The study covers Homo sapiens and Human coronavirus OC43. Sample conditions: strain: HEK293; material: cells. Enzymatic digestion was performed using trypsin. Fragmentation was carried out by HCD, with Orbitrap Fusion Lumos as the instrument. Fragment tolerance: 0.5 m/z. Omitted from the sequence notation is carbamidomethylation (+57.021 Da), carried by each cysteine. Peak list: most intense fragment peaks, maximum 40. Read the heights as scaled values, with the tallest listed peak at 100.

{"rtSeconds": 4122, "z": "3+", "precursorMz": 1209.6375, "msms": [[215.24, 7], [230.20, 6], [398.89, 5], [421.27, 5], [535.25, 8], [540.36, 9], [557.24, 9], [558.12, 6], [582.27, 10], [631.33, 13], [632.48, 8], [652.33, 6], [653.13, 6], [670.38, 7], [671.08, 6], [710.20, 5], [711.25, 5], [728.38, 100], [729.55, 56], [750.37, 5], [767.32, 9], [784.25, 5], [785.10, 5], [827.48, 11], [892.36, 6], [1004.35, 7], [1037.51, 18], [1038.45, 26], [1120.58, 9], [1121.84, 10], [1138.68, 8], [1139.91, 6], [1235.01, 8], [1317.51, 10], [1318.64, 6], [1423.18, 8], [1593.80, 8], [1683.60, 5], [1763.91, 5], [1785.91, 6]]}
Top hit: TLDNLINPPLNLQETQVTIEEITPLVPPQSGDK, 0.90
Modified residues: none
Theoretical neutral mass: 3625.9091 Da
Error: -5.1 ppm
Matched intensity: 60%
Backbone bonds with an ion: 10 of 32
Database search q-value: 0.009
Protein match: Ral GTPase-activating protein subunit alpha-1 (RALGAPA1, Q6GYQ0)
Residues: 169-201
What each peak is: y6 (631.33) | y7 (728.38) | y8 (827.48) | y10 (1037.51) | y11 (1138.68) | y32++ (1763.91) | b2 (215.24) | b5 (557.24) | b6 (670.38) | b31++ (1683.60) | y11-H2O (1120.58) | b5-NH3 (540.36) | b6-H2O (652.33) | b7-NH3 (767.32) | y7 isotope (729.55)